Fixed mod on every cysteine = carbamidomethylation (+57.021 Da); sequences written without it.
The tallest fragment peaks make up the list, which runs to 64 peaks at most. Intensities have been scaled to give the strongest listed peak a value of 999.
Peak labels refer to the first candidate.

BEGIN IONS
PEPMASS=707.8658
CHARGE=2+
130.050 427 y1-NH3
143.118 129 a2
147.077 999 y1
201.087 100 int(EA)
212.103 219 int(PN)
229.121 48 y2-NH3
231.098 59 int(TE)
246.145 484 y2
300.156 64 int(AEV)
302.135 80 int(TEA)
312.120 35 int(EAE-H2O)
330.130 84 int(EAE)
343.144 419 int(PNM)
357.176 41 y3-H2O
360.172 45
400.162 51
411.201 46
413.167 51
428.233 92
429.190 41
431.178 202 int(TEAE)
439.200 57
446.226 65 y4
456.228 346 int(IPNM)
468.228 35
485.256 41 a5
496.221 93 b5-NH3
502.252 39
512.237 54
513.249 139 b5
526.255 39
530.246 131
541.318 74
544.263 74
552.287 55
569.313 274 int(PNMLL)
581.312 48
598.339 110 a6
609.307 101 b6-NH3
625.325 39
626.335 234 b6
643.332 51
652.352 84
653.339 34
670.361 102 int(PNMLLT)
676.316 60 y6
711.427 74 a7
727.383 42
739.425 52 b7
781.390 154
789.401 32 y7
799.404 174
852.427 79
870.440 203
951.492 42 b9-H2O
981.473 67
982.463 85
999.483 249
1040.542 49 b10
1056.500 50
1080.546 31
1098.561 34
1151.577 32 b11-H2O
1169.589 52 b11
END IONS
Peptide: GIPNMLLTEAEVQ
Match confidence: 99%
Modified residues: none; Chemical formula: C61H103N15O21S; Error: -0.2 ppm; Share of listed intensity explained: 70%; Bonds covered: 7 of 12; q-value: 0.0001; Measured neutral mass: 1413.717 Da; Order not shown by the fragments: G1-M5, T8-E9

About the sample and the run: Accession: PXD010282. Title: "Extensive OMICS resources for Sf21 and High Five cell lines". Species in the dataset: Spodoptera frugiperda and Trichoplusia ni. Conditions of this sample: strain: High Five; material: cells; extract: tryptic peptides, high pH reversed-phase prefractionated; method: MaxQuant Andromeda peak list, HCD FTMS. Protease: trypsin. Multiply charged fragments may be listed at their singly charged m/z, since the data were charge-deconvoluted.